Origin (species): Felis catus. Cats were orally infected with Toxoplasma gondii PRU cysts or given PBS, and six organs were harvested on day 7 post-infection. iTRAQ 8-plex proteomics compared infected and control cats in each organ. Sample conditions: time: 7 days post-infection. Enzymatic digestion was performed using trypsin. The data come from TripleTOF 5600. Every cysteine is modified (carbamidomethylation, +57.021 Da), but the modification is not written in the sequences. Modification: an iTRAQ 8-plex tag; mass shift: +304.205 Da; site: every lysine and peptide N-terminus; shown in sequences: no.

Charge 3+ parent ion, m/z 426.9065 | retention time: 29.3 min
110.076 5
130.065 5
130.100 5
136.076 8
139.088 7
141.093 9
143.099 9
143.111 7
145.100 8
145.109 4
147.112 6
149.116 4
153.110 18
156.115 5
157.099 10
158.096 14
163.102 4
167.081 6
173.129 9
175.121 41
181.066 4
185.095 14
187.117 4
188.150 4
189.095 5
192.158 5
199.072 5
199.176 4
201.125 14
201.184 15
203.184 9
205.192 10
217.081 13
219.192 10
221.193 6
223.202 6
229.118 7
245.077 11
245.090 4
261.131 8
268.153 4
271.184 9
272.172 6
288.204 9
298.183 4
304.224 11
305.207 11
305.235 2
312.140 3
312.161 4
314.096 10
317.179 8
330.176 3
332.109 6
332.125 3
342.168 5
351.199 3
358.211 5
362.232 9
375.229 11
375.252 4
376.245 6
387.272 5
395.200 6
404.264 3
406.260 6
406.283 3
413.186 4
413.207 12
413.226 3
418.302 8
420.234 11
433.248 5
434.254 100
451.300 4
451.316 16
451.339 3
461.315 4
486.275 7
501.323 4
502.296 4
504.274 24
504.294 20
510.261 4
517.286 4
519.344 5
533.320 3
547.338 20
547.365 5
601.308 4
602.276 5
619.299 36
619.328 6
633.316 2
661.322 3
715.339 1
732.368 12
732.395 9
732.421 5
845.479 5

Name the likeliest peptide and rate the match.
  EILDESLR 99%

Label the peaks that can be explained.
mz,ion
434.254,b1
175.121,y1
619.299,y5
504.274,y4
547.338,b2
375.229,y3
314.096,int(DES-H2O)
288.204,y2
732.395,y6
486.275,y4-H2O
332.109,int(DES)
406.260,a1
358.211,y3-NH3
519.344,a2
602.276,y5-NH3
845.479,y7

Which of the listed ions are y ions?
y1, y2, y3, y4, y5, y6 and y7.

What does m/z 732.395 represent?
m/z: 732.395 | Ion: y6 | Description: the last 6 residues (LDESLR), charge 1+

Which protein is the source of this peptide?
BRO1 domain-containing protein (PDCD6IP, A0ABI7WEA7), residues 449 to 456.

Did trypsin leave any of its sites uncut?
No, none.